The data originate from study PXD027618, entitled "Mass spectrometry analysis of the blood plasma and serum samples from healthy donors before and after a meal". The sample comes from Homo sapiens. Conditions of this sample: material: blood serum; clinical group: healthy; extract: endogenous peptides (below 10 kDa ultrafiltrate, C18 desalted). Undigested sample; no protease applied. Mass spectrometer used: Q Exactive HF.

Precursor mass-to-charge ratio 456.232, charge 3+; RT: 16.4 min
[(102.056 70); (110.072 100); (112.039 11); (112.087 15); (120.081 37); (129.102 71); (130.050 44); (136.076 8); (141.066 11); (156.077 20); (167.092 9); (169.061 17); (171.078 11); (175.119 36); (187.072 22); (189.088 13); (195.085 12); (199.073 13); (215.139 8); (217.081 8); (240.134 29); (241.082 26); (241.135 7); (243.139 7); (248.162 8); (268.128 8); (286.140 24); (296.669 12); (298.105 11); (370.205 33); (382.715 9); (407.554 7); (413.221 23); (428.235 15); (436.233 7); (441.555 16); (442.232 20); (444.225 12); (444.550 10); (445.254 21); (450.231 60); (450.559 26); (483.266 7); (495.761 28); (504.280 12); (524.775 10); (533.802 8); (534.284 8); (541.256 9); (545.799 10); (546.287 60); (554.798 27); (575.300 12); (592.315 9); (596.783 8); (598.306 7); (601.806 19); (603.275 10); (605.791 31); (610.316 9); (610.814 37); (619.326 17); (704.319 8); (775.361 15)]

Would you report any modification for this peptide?
Yes, the peptide is modified: acetylation on the N-terminus.

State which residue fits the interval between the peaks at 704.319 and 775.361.
The two peaks differ by 71.042; this matches alanine (A), residue mass 71.037.

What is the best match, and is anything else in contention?
1. (+42.01)-SETSRTAFGGRR 99%

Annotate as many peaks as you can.
102.06 (a(1)+) | 450.23 (parent-H2O+++) | 546.29 (y(10)-NH3++) | 130.05 (b(1)+) | 120.08 (imm F) | 610.81 (y(11)-NH3++) | 175.12 (y(1)+) | 370.21 (y(10)+++) | 495.76 (y(9)-NH3++) | 554.80 (y(10)++) | 241.08 (b(2)-H2O+) | 450.56 (parent-NH3+++) | 413.22 (y(11)+++) | 445.25 (y(4)+) | 619.33 (y(11)++) | 775.36 (b(7)+) | 112.09 (imm R-NH3) | 428.24 (y(4)-NH3+) | 189.09 (TS internal) | 504.28 (y(9)++) | 575.30 (y(5)-NH3+) | 296.67 (y(5)++) | 171.08 (TS-H2O internal) | 545.80 (y(10)-H2O++) | 603.28 (b(5)+) | 382.72 (y(7)++) | 592.32 (y(5)+) | 610.32 (y(11)-H2O++) | 704.32 (b(6)+) | 596.78 (b(11)++)